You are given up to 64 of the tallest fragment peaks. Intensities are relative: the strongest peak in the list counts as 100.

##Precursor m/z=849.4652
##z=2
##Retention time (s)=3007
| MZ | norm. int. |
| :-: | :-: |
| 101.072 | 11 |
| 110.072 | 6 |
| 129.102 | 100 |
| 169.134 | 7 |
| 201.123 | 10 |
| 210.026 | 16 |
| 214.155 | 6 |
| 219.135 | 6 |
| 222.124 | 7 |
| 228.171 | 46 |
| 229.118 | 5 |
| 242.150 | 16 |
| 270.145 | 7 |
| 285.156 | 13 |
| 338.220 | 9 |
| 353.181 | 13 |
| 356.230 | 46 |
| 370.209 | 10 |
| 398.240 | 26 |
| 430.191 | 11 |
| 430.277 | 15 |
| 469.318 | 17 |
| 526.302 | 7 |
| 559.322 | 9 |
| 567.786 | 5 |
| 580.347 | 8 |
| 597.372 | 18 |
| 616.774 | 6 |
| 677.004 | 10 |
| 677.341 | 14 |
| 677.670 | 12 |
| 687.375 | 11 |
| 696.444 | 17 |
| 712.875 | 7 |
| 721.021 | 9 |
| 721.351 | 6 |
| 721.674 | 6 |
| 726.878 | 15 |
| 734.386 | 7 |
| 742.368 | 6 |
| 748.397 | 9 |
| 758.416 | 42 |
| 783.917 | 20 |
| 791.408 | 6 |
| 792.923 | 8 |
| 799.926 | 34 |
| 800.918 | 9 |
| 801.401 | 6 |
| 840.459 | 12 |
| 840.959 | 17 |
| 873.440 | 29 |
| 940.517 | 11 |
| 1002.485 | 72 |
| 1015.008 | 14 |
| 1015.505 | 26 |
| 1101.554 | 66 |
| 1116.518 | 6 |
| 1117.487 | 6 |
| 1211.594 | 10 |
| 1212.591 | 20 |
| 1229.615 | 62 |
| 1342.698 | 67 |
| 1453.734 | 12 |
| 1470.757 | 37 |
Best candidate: VKQLQVEDAQERAAL 99%
Elemental formula: C72H124N22O25; Error: +3.0 ppm; Matched intensity: 68%; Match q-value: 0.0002; Species: Homo sapiens; Precursor neutral mass: 1696.916 Da; Residues whose order the peaks leave open: none
Interpreted peaks: 101.072 = imm. Q | 201.123 = int VE-28 | 214.155 = int QL-28 | 228.171 = b2 | 229.118 = int VE | 242.150 = int QL | 338.220 = b3-18 | 356.230 = b3 | 370.209 = int QLQ | 430.277 = y4 | 469.318 = b4 | 559.322 = y5 | 580.347 = b5-17 | 597.372 = b5 | 687.375 = y6 | 696.444 = b6 | 712.875 = b12(2+) | 726.878 = y13-18(2+) | 748.397 = b13(2+) | 758.416 = y7 | 783.917 = b14(2+) | 799.926 = y14(2+) | 840.459 = precursor-18(2+) | 840.959 = precursor-18(2+) M+1 | 873.440 = y8 | 940.517 = b8 | 1002.485 = y9 | 1101.554 = y10 | 1211.594 = y11-18 | 1212.591 = y11-17 | 1229.615 = y11 | 1342.698 = y12 | 1453.734 = y13-17 | 1470.757 = y13

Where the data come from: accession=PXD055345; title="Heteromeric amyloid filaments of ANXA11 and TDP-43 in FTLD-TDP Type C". organism=Homo sapiens. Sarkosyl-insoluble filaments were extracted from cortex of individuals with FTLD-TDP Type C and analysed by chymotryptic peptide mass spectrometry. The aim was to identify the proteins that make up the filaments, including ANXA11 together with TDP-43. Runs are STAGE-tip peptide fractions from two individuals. The sample: material: prefrontal cortex, sarkosyl-insoluble filament extract; clinical group: FTLD-TDP type C; extract: sarkosyl-insoluble, chymotrypsin digest; fraction: 1. The digest was prepared with chymotrypsin. Fragment spectra were generated by HCD and measured on Q Exactive Plus.